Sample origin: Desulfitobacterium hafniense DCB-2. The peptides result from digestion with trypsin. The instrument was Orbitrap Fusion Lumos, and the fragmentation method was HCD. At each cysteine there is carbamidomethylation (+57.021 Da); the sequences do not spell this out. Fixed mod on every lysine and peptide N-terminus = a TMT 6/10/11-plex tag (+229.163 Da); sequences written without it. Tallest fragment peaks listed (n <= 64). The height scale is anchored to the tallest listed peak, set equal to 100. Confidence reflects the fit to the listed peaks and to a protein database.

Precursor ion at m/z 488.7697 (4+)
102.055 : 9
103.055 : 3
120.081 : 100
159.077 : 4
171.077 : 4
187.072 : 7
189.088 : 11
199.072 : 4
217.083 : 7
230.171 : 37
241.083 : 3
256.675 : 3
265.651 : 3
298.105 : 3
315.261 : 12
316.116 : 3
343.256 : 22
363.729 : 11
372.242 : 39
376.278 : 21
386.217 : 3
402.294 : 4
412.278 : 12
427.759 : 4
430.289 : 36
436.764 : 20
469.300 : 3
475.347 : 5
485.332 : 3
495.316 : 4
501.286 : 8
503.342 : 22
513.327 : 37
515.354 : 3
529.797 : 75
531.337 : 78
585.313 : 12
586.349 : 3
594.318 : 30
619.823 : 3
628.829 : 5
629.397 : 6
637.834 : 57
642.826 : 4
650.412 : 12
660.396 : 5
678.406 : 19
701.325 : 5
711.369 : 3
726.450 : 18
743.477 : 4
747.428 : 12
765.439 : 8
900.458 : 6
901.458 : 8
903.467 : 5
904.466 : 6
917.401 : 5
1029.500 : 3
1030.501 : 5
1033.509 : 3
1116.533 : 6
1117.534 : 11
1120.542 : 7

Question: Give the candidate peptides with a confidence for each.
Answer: ISTFSEGEEPNRK (0.99)

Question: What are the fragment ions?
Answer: 120.081 = imm F; 531.337 = b3; 529.797 = y7^2; 637.834 = y9^2; 372.242 = y4^2; 513.327 = b3-H2O; 230.171 = intact tag; 430.289 = b2; 594.318 = y8^2; 503.342 = a3; 343.256 = b1; 376.278 = y1; 436.764 = y5^2; 678.406 = b4; 726.450 = y4-NH3; 747.428 = b5-H2O; 412.278 = b2-H2O; 315.261 = a1; 650.412 = a4; 585.313 = y8-H2O^2; 363.729 = y4-NH3^2; 189.088 = internal ST; 102.055 = imm E; 501.286 = y6^2; 765.439 = b5; 217.083 = internal SE; 187.072 = internal EG; 629.397 = y3-NH3; 660.396 = b4-H2O; 628.829 = y9-H2O^2; 427.759 = y5-H2O^2; 402.294 = a2; 199.072 = internal SE-H2O; 171.077 = internal ST-H2O; 159.077 = internal EG-CO; 743.477 = y4; 711.369 = y10^2; 515.354 = y2-NH3; 298.105 = internal EGE-H2O; 316.116 = internal EGE

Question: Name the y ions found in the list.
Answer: y1, y4, y5, y6, y7, y8, y9 and y10.

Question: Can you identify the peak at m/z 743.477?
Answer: m/z 743.477 represents y4, namely the last 4 residues (PNRK), charge 1+.

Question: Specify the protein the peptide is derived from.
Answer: RNA-binding protein KhpB (khpB, B8G0L4), residues 188 to 200.

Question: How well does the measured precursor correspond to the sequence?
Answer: Referenced to the computed m/z of 488.7677, the error is +4.1 ppm.